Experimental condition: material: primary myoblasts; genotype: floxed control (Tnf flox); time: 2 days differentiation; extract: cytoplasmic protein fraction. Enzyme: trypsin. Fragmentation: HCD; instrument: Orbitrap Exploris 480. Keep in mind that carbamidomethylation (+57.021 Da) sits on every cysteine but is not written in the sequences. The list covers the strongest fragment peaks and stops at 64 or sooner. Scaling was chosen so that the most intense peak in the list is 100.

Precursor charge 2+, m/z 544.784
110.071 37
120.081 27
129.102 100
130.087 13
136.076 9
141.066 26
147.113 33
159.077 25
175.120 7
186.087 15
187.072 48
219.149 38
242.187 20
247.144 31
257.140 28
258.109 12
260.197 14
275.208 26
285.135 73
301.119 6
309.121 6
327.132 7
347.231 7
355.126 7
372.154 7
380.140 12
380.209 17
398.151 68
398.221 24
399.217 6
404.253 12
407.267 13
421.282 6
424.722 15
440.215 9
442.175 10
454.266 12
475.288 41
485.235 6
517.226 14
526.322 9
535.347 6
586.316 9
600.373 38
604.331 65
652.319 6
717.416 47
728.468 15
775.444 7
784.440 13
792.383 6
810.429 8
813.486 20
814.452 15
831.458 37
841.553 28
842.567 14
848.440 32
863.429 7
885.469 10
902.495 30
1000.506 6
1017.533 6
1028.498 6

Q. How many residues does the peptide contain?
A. 11 residues long.

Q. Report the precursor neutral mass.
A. Evaluating 2 × (m/z − 1.00728) gives 1087.553 Da.

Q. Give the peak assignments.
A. y1-H2O = 129.102, y1-NH3 = 130.087, y1 = 147.113, a2 = 159.077, b2 = 187.072, y2-H2O = 242.187, b3 = 258.109, y2 = 260.197, y3 = 347.231, b4-NH3 = 355.126, b4 = 372.154, y4 = 404.253, y5 = 475.288, b5 = 485.235, y6-H2O = 586.316, y6 = 604.331, y7 = 717.416, y8 = 831.458, y9-NH3 = 885.469, y9 = 902.495

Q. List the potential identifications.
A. ADANLEAGSLK, secure

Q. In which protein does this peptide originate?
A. Fibrillin-1 (Fbn1, Q61554), residues 25 to 35.